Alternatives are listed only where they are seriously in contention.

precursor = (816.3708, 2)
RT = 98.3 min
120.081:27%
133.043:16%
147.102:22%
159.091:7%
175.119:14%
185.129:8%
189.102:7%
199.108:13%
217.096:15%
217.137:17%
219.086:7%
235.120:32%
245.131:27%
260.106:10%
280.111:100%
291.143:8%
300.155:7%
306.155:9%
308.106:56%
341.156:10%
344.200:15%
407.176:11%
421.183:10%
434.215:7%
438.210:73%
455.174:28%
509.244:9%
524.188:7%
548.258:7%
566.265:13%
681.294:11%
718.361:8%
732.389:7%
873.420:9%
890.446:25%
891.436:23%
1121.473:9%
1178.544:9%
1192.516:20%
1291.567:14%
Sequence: C(+57.02)FFSAEPINGAPHAN (0.99)
Error: +4.4 ppm; Share of listed intensity explained: 60%; Backbone bonds with an ion: 7 of 14; Precursor neutral mass: 1630.727 Da
Matched peaks: 341.16: y3 +HAN; 438.21: y4 +P; 509.24: y5 +A; 566.27: y6 +G; 890.45: y9 +PIN; 308.11: b2 +C(+57.02)F; 455.17: b3 +F; 1291.57: b12; 421.18: y4-NH3; 873.42: y9-NH3; 524.19: b4-H2O; 133.04: a1; 280.11: a2; 235.12: internal PH; 306.16: internal APH; 120.08: imm(F)

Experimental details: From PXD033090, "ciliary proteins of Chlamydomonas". Species sampled: Chlamydomonas reinhardtii. Recorded for this sample: strain: 21gr (CC-1690, mt+); genotype: wild type; material: cilia. Protein cleavage by trypsin. The peptide ions were fragmented by HCD; the mass spectrometer was Q Exactive HF.